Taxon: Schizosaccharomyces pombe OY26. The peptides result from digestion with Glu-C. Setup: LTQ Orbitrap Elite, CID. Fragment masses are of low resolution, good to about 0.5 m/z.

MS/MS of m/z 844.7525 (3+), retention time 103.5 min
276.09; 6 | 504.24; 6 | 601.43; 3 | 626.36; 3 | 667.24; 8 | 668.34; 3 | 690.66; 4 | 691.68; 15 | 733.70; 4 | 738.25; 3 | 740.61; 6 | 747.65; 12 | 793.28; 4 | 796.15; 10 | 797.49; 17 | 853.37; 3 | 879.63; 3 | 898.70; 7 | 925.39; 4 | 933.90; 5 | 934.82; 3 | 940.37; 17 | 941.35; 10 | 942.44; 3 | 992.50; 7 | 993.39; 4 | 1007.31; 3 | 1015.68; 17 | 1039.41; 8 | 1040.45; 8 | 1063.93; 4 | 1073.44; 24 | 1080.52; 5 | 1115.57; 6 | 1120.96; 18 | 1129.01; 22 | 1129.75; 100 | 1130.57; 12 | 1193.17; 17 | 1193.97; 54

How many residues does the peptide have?
The peptide has 22 residues.

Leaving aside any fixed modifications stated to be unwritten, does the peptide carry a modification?
Yes, list oxidation on M1.

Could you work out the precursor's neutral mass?
First m/z − 1.00728, then × 3: 2531.236 Da.

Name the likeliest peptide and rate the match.
- M[+15.9949]LLYKDVISGDELVSDAYDLKE - 99%

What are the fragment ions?
276.09 y2
504.24 y4
626.36 b11²⁺
667.24 y5
668.34 y5 13C
747.65 b13²⁺
853.37 y7
940.37 y8
941.35 y8 13C
992.50 b8
993.39 b8 13C
1039.41 y9
1080.52 y19²⁺
1129.01 b20²⁺
1193.17 y21²⁺ or b21²⁺

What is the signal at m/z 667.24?
The peak at m/z 667.24 is y5: the last 5 residues (YDLKE), charge 1+.

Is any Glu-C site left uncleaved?
1, namely after E12.